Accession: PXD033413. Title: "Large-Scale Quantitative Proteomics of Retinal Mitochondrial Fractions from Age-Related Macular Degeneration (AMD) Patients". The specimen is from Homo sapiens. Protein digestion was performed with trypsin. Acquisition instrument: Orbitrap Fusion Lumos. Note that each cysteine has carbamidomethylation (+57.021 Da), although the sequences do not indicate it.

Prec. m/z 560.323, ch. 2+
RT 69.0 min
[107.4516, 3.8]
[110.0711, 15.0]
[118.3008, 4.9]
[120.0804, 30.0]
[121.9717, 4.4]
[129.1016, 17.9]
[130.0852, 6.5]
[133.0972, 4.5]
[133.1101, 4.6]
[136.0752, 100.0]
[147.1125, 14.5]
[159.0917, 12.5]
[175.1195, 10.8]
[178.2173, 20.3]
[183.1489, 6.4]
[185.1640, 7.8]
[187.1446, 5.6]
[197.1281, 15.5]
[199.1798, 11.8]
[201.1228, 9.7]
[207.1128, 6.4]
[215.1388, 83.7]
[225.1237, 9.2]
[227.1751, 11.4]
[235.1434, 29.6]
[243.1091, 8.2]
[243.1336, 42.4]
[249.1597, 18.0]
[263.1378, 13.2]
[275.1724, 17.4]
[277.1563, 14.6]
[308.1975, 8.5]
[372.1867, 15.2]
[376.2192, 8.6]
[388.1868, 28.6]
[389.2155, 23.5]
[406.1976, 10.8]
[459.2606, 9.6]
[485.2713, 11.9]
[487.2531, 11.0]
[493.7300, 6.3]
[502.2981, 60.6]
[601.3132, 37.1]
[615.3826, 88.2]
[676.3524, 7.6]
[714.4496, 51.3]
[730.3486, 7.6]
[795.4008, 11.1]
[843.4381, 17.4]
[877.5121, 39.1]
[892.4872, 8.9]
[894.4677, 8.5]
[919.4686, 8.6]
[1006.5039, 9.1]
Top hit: ELYVILNQK - 0.99
Modifications: none | Molecular formula: C52H86N12O15 | Theoretical neutral mass: 1118.6336 Da | Share of listed intensity explained: 71% | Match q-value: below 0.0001 | Protein match: Vacuolar fusion protein CCZ1 homolog (CCZ1, P86791) | Position in protein: 448-456 | Protein's organism: Homo sapiens | Observed mass: 1118.631 Da
Explained peaks:
y1 +K	147.1125
y2 +Q	275.1724
y3 +N	389.2155
y4 +L	502.2981
y5 +I	615.3826
y5++	308.1975
y6 +V	714.4496
y7 +Y	877.5121
b2 +EL	243.1336
b3 +Y	406.1976
y1-H2O	129.1016
y1-NH3	130.0852
y3-NH3	372.1867
y4-NH3	485.2713
b2-H2O	225.1237
b3-H2O	388.1868
b4-H2O	487.2531
a2	215.1388
int(IL-CO)	199.1798
int(IL)	227.1751
int(YV-CO)	235.1434
int(NQ)	243.1091
int(LY-CO)	249.1597
int(YV)	263.1378
int(LY)	277.1563
Imm-Y	136.0752